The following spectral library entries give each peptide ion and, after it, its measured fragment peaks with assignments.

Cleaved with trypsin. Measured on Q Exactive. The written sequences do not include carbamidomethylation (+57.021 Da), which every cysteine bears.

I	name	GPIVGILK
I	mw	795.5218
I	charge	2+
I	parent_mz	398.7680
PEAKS
120.081:40
127.087:999 (a2)
128.071:18
129.102:214 (y1-H2O)
130.086:153 (y1-NH3)
143.118:58 (int(GI-CO))
147.113:294 (y1)
155.082:956 (b2)
171.113:45 (int(GI))
183.149:166 (int(PI-CO))
185.165:63 (int(IV-CO))
211.144:63 (int(PI))
213.160:53 (int(IV))
225.159:43
240.171:123 (a3)
242.186:98 (y2-H2O)
250.154:10 (b3-H2O)
260.197:340 (y2)
268.165:155 (b3)
270.181:332 (int(IVG))
284.196:57 (int(GIL))
304.295:15
310.213:11 (int(PIV))
339.240:19 (a4)
355.270:116 (y3-H2O)
367.233:14 (b4)
373.283:38 (y3)
383.266:101 (int(IVGI))
430.302:238 (y4)
529.371:337 (y5)
642.454:226 (y6)
//
How sure: 99%

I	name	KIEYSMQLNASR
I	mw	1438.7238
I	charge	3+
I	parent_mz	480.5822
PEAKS
110.072:549
112.087:60 (immonium R-NH3)
116.071:77
120.081:728
129.066:97
129.103:801
130.087:232
136.076:309 (immonium Y)
143.081:71
147.113:341
153.102:103
158.093:223 (y1-NH3)
159.112:79
171.113:170
173.129:143
175.119:541 (y1)
186.087:97 (int(NA))
197.129:155
197.165:79
201.124:289
212.103:61
215.140:70 (int(IE-CO))
217.097:102
227.101:64
228.134:103 (int(LN))
229.116:143
234.121:153
235.119:77
243.134:90 (int(IE))
245.125:177 (y2-NH3)
246.181:100
257.139:63
260.106:72 (int(MQ))
262.118:99
262.150:188 (y2)
279.135:301
280.137:398
285.134:64
288.204:66
333.188:368 (y3)
343.232:95 (a3)
353.217:76 (b3-H2O)
371.228:96 (b3)
380.145:93 (int(EYS))
413.182:40
430.205:230 (y4-NH3)
447.231:999 (y4)
458.199:87
472.276:178
534.293:78 (b4)
560.316:744 (y5)
562.308:39
593.329:77 (a5)
603.317:132 (b5-H2O)
621.325:327 (b5)
671.349:284 (y6-NH3)
688.373:228 (y6)
699.382:229
732.420:150
733.414:90
752.367:135 (b6)
769.388:75
822.515:72
880.422:76 (b7)
//
How sure: 99%